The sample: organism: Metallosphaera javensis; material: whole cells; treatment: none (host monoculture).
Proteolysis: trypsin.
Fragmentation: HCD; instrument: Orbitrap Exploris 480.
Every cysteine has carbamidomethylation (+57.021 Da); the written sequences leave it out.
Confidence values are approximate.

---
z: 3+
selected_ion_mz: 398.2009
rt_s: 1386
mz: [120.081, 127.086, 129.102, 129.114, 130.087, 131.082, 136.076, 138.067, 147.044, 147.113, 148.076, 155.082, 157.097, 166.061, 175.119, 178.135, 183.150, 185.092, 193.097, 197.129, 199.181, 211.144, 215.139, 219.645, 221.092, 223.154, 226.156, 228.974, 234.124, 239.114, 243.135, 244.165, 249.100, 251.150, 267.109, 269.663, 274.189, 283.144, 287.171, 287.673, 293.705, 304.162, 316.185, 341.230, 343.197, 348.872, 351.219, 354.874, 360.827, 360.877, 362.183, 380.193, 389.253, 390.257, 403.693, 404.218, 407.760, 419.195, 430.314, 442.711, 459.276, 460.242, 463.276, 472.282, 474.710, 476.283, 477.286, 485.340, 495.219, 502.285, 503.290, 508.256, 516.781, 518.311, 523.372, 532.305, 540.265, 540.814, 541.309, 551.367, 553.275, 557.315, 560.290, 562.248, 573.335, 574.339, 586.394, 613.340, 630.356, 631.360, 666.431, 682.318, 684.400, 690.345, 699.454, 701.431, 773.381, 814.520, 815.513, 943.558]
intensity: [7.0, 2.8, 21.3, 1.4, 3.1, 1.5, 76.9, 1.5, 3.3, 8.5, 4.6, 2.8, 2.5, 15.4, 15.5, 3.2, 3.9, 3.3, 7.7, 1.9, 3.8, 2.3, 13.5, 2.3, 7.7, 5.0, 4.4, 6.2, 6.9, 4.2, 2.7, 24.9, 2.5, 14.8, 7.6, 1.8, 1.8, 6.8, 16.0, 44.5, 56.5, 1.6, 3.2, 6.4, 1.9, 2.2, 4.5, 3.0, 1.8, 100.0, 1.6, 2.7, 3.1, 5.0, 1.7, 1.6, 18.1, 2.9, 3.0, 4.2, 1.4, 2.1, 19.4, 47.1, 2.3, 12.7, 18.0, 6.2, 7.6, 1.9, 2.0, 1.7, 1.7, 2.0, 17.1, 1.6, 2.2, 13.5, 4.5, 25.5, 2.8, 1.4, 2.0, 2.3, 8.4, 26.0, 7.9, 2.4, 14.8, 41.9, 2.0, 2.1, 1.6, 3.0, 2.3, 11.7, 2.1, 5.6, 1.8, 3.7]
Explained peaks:
- 129.11: immonium R
- 175.12: y1
- 199.18: a2
- 304.16: y2
- 419.20: y6²⁺
- 474.71: y7-H2O²⁺
- 508.26: y8-CH4SO²⁺
- 540.27: y8²⁺
- 562.25: y4
- 613.34: b5-H2O
- 631.36: b5
- 690.35: y5
- 773.38: y6-CH4SO
Call: ILEM[+15.9949]KEEER, high, 90%
Elemental formula: C49H85N13O19S; Bonds covered: 6 of 8